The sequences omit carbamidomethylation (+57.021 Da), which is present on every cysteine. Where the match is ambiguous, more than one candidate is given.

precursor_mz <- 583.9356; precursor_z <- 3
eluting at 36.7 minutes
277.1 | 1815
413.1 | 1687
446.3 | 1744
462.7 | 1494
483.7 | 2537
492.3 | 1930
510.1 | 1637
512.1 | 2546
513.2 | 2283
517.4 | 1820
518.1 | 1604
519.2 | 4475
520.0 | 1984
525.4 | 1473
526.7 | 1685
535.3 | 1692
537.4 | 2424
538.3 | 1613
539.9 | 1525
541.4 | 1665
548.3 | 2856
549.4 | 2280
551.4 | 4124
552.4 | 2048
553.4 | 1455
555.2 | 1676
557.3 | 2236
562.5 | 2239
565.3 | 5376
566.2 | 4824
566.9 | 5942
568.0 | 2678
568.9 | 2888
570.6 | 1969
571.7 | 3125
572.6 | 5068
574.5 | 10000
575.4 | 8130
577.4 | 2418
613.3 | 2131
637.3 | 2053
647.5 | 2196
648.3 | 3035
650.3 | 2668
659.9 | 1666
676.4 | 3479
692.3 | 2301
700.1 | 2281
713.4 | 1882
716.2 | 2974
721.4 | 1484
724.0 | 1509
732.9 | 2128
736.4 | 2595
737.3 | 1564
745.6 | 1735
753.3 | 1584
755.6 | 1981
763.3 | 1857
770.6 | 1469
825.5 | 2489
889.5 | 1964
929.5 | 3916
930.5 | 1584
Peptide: GVEINAEAGNM[Oxidation]EAICR (90%)
Mods: oxidation on M11
Calculated mass: 1748.7822 Da
Error: +1.6 ppm
Intensity explained: 12%
Backbone bonds with an ion: 6 of 15
Species: Mus musculus
Order not fixed by the main ion series: G1-E3, N5-E7, G9-M11, A13-R16
Fragment assignments: 483.7: y8++, 519.2: y4, 520.0: y4 M+1, 648.3: y5, 676.4: y12++, 713.4: b7, 732.9: y13++

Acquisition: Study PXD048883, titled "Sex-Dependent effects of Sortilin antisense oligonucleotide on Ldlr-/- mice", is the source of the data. Sample: Mus musculus. The sample: material: aortic arch; genotype: Ldlr knockout; medium: high-fat diet; time: 15 weeks of treatment; treatment: control antisense oligonucleotide (ASO-CT). Proteins were cut into peptides with trypsin. Data were collected with CID fragmentation on Orbitrap Fusion Lumos. Fragment masses are of low resolution, good to about 0.5 m/z.